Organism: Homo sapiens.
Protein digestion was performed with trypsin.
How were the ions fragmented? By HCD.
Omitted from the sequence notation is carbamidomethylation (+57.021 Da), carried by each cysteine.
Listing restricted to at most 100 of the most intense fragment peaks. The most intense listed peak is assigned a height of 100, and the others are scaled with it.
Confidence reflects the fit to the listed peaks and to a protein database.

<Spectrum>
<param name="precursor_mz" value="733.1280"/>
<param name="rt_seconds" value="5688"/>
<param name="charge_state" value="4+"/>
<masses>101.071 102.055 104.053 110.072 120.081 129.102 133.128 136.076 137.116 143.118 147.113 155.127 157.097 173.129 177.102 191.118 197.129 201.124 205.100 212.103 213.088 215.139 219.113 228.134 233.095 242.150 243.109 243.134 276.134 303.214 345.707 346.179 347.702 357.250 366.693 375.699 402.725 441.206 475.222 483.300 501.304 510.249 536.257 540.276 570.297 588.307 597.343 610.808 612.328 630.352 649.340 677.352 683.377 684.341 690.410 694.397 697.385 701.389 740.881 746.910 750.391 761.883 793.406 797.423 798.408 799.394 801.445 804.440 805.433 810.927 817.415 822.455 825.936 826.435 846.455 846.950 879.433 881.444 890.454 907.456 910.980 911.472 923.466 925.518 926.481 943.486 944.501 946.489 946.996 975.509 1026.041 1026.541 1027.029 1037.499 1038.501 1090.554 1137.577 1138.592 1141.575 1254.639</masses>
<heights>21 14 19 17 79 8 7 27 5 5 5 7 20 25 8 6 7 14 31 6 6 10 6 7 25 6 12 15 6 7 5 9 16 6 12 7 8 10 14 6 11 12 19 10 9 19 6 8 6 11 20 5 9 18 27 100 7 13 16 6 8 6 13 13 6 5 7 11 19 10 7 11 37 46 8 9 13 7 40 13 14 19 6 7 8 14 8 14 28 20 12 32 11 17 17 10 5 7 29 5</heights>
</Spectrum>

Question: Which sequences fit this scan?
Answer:
1) HQGVNITETGLEGLLFGMLDRETDRK (almost certain)

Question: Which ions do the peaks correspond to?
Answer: 101.071 is imm. Q, 102.055 is imm. E, 104.053 is imm. M, 110.072 is imm. H, 120.081 is imm. F, 129.102 is y1-H2O+, 147.113 is y1+, 303.214 is y2+, 366.693 is b7-H2O++, 375.699 is b7++, 402.725 is y6++, 510.249 is b10-H2O++, 536.257 is b5+, 610.808 is y10++, 649.340 is b6+, 684.341 is y11++, 740.881 is y12++, 750.391 is b7+, 797.423 is y13++, 804.440 is y6+, 817.415 is y14-NH3++, 825.936 is y14++, 826.435 is y14++ iso1, 879.433 is b8+, 881.444 is y15-H2O++, 890.454 is y15++, 946.996 is y16++, 975.509 is y17++, 1026.041 is y18++, 1037.499 is b10+, 1038.501 is b10+ iso1, 1090.554 is y19++, 1141.575 is b21++, 1254.639 is y22++

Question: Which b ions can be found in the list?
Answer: b5, b6, b7, b8, b10 and b21.

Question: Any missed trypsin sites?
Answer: 2, on the C-terminal side of R21 and R25.